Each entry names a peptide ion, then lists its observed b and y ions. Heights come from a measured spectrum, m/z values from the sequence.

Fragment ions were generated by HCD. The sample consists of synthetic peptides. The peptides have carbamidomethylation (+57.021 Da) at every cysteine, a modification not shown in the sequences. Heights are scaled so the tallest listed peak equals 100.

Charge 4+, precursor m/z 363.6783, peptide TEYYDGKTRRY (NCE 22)
231.098  19 <b2>
241.814  1 <y5+++>
260.821  59 <y6+++>
298.169  6 <y4++>
338.182  1 <y2>
353.517  17 <y8+++>
362.217  2 <y5++>
390.727  38 <y6++>
394.161  5 <b3>
407.872  100 <y9+++>
424.211  1 <b10+++>
448.241  92 <y7++>
450.886  9 <y10+++>
529.773  99 <y8++>
557.224  1 <b4>
611.304  6 <y9++>
672.251  1 <b5>

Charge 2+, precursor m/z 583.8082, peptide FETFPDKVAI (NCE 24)
132.102  34 <y1>
203.139  22 <y2>
277.118  67 <b2>
321.695  5 <y6++>
378.166  29 <b3>
482.742  7 <b8++>
510.274  5 <y9++>
525.234  7 <b4>
642.382  100 <y6>
789.451  30 <y7>
890.498  69 <y8>
964.477  28 <b8>
1019.541  6 <y9>
1035.515  46 <b9>

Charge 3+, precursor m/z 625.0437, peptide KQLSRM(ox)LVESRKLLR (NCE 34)
175.119  37 <y1>
257.161  2 <b2>
288.203  2 <y2>
343.245  1 <y5++>
370.245  2 <b3>
386.761  100 <y6++>
401.287  3 <y3>
451.283  2 <y7++>
500.817  4 <y8++>
529.382  11 <y4>
557.359  5 <y9++>
613.378  5 <b5>
793.464  2 <b13++>
850.006  3 <b14++>
1101.609  4 <b9>

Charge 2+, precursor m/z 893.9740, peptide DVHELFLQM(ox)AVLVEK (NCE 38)
147.113  42 <y1>
352.162  100 <b3>
375.224  27 <y3>
427.724  28 <b7++>
481.204  89 <b4>
488.308  25 <y4>
594.288  59 <b5>
741.357  35 <b6>
854.441  26 <b7>

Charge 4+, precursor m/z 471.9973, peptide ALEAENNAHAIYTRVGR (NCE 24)
175.119  1 <y1>
185.128  29 <b2>
314.171  4 <b3>
331.209  1 <y3>
358.205  1 <y9+++>
376.214  1 <y6++>
381.884  1 <y10+++>
385.208  1 <b4>
419.899  1 <y11+++>
432.756  2 <y7++>
457.913  8 <y12+++>
468.275  5 <y8++>
500.927  21 <y13+++>
518.927  5 <b14+++>
524.606  64 <y14+++>
536.804  9 <y9++>
567.620  100 <y15+++>
572.323  7 <y10++>
605.315  6 <y16+++>
629.344  7 <y11++>
686.366  10 <y12++>
750.887  10 <y13++>
786.406  3 <y14++>

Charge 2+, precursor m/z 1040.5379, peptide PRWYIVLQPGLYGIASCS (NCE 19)
254.161  4 <b2>
266.081  12 <y2>
353.113  8 <y3>
424.150  11 <y4>
594.255  11 <y6>
716.388  14 <b5>
743.914  5 <b12++>
757.319  12 <y7>
772.425  9 <b13++>
815.456  18 <b6>
828.967  10 <b14++>
864.485  20 <b15++>
908.001  15 <b16++>
928.540  24 <b7>
988.017  26 <b17++>
1024.477  100 <y10>
1056.599  100 <b8>
1152.535  17 <y11>
1265.620  7 <y12>
1323.757  11 <b11>
1364.688  5 <y13>
1477.772  26 <y14>
1486.821  13 <b12>
1543.842  3 <b13>
1656.926  10 <b14>
1814.995  3 <b16>

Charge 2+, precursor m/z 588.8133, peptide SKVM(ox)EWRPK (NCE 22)
147.113  18 <y1>
216.134  78 <b2>
244.166  78 <y2>
315.203  48 <b3>
467.234  33 <b7++>
481.250  87 <y7++>
545.297  27 <y8++>
586.346  62 <y4>
591.281  45 <b5>
715.389  24 <y5>
777.360  33 <b6>
862.424  98 <y6>
933.461  68 <b7>
961.492  100 <y7>

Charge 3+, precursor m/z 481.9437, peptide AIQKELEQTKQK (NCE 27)
147.113  8 <y1>
185.128  26 <b2>
252.661  2 <y4++>
275.171  7 <y2>
285.666  1 <b5++>
313.187  6 <b3>
316.690  4 <y5++>
381.211  2 <y6++>
403.266  8 <y3>
406.729  3 <b7++>
437.753  5 <y7++>
441.282  1 <b4>
502.275  9 <y8++>
504.314  18 <y4>
566.322  44 <y9++>
570.325  8 <b5>
585.330  1 <b10++>
630.351  100 <y10++>
632.373  18 <y5>
649.359  4 <b11++>
683.409  8 <b6>
686.893  16 <y11++>
761.415  9 <y6>
812.451  7 <b7>
874.499  7 <y7>
940.510  1 <b8>
1003.542  12 <y8>
1041.557  1 <b9>
1131.637  1 <y9>

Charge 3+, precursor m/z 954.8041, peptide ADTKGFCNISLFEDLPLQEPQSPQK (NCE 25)
147.113  1 <y1>
187.071  1 <b2>
342.687  1 <y6++>
372.224  13 <y3>
459.256  7 <y4>
471.238  1 <y8++>
504.234  1 <b9++>
547.750  1 <b10++>
576.306  67 <y10++>
604.292  3 <b11++>
620.304  4 <b6>
632.848  9 <y11++>
677.827  4 <b12++>
684.367  36 <y6>
742.348  6 <b13++>
780.334  3 <b7>
799.861  34 <b14++>
813.410  18 <y7>
828.417  2 <y14++>
856.403  8 <b15++>
894.377  4 <b8>
904.930  3 <b16++>
941.469  15 <y8>
961.472  1 <b17++>
1007.461  15 <b9>
1025.501  3 <b18++>
1054.553  8 <y9>
1090.022  6 <b19++>
1094.494  6 <b10>
1151.605  100 <y10>
1207.578  13 <b11>
1246.094  3 <b22++>
1264.690  5 <y11>
1354.646  4 <b12>
1379.717  7 <y12>
1508.759  4 <y13>
1598.716  7 <b14>
1655.828  1 <y14>
1711.800  16 <b15>

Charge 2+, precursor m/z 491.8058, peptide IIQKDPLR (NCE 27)
175.119  9 <y1>
227.175  26 <b2>
314.692  2 <y5++>
355.234  14 <b3>
378.722  32 <y6++>
385.256  91 <y3>
435.264  43 <y7++>
500.283  27 <y4>
598.356  36 <b5>
628.378  50 <y5>
756.436  100 <y6>
808.493  2 <b7>
869.520  9 <y7>

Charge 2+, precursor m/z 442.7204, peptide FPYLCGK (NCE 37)
147.113  12 <y1>
204.134  28 <y2>
245.128  5 <b2>
320.660  1 <y5++>
364.165  100 <y3>
369.186  20 <y6++>
408.192  1 <b3>
477.249  58 <y4>
521.276  1 <b4>
640.312  59 <y5>
737.365  12 <y6>

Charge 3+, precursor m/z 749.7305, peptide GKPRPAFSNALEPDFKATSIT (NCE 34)
120.066  69 <y1>
186.124  63 <b2>
233.150  14 <y2>
283.176  6 <b3>
439.278  30 <b4>
478.259  52 <b9++>
490.258  26 <y9++>
513.778  100 <b10++>
570.320  36 <b11++>
607.367  9 <b6>
620.361  21 <y6>
634.841  33 <b12++>
740.881  10 <b14++>
747.378  39 <y14++>
754.436  15 <b7>
767.430  27 <y7>
904.957  8 <y17++>
955.511  62 <b9>
964.505  8 <b18++>
979.509  75 <y9>
1026.548  92 <b10>
1108.552  14 <y10>
1139.632  25 <b11>
1268.675  81 <b12>
1480.754  10 <b14>